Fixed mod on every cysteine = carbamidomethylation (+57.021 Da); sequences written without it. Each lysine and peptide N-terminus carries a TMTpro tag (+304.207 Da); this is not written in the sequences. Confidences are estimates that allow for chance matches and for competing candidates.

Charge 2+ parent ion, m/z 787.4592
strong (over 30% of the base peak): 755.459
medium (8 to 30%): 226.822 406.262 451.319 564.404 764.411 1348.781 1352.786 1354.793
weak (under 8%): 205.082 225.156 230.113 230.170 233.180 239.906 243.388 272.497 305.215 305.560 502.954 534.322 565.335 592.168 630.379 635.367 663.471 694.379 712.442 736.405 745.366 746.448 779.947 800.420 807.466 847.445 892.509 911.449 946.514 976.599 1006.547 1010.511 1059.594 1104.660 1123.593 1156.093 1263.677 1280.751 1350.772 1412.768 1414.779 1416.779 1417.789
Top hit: TQTEM[Oxidation]VLK - 99%
Mods: oxidation on M5; Calculated monoisotopic mass: 1572.9042 Da; Precursor error: -0.2 ppm; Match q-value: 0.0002; Taxon: Bdellovibrio bacteriovorus; Neutral mass: 1572.904 Da
Interpreted peaks:
y1 451.319
y2 564.404
y3 663.471
b1 406.262
b2 534.322
b3 635.367
b4 764.411
b5 911.449
b6 1010.511
b7 1123.593
y6-CH4SO 976.599
y7-CH4SO 1104.660
b5-CH4SO 847.445
b6-CH4SO 946.514
b7-CH4SO 1059.594
precursor-CH4SO++ 755.459
tag ion 305.215

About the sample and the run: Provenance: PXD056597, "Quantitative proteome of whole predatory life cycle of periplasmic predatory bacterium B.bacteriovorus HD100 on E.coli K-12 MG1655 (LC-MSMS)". The sample was taken from Bdellovibrio bacteriovorus HD100. The sample: strain: HD100 and K-12 MG1655; material: cell pellet; genotype: wild type; medium: Ca/HEPES buffer. The proteins were cleaved with trypsin. Spectrometer: Orbitrap Fusion Lumos.